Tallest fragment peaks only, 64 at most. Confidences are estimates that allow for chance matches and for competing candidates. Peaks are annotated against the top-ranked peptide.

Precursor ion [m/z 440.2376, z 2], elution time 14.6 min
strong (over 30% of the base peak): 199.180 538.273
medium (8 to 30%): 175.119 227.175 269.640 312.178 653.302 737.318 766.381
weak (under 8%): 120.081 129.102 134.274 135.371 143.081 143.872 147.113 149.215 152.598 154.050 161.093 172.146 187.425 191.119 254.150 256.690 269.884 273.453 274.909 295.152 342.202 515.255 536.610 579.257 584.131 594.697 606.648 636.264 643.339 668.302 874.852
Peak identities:
y1 175.119
y2 312.178
y4 538.273
y4(2+) 269.640
y5 653.302
y6 766.381
b2 227.175
b3 342.202
y2-NH3 295.152
a2 199.180
Best hit: LLDPEHR
Confidence: 99%
Modifications: none; Precursor error: -0.4 ppm; Matched intensity: 67%; Bond coverage: 5 of 6; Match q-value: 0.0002; Species: Candidatus Thiodictyon; Observed mass: 878.461 Da

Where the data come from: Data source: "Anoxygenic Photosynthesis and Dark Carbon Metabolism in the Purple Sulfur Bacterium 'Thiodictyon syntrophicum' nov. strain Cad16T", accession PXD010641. The sample was prepared from Candidatus Thiodictyon syntrophicum str. Cad16. Sample conditions: strain: Cad16T; genome: GCA_002813775.1; material: cells from in situ dialysis bag culture; medium: autotrophic Pfennig's medium II; setting: Lake Cadagno chemocline, in situ. Proteins were digested with trypsin. The instrument was Q Exactive, and the fragmentation method was HCD.